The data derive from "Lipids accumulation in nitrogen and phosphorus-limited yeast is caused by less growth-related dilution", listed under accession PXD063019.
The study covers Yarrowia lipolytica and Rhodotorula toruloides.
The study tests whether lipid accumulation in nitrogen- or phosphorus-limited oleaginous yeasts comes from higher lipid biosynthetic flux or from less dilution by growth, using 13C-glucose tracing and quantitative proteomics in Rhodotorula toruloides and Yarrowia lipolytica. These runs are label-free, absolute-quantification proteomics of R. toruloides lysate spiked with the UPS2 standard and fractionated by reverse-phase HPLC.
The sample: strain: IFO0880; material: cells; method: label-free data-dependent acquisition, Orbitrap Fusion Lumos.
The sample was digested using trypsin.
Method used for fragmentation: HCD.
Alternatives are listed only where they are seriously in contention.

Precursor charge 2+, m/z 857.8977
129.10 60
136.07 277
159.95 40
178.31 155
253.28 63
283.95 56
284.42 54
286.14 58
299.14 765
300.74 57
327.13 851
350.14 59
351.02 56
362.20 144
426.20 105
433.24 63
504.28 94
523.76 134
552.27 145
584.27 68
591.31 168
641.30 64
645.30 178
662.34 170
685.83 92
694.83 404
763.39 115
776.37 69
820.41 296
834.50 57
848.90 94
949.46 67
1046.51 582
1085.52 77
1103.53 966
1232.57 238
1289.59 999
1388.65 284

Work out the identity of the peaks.
362.20 y4, 433.24 y5, 504.28 y6, 591.31 y7, 662.34 y8, 763.39 y9, 820.41 y10, 949.46 y11, 1046.51 y12, 523.76 y12^2, 1103.53 y13, 552.27 y13^2, 1232.57 y14, 1289.59 y15, 645.30 y15^2, 1388.65 y16, 694.83 y16^2, 776.37 y17^2, 327.13 b2, 426.20 b3, 129.10 y1-H2O, 1085.52 y13-H2O, 685.83 y16-H2O^2, 299.14 a2, 848.90 parent-H2O^2, 286.14 int(VGE), 136.07 imm(Y)

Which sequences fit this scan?
YYVGEGPEGTASAASGAK - 0.99

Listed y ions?
y4, y5, y6, y7, y8, y9, y10, y11, y12, y13, y14, y15, y16 and y17.

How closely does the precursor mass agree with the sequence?
Compared with the calculated m/z (857.8996), the error amounts to -2.2 ppm.

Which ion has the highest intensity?
m/z 1289.59 is y15: the last 15 residues (GEGPEGTASAASGAK), charge 1+.

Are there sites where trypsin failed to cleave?
Missed sites: 0.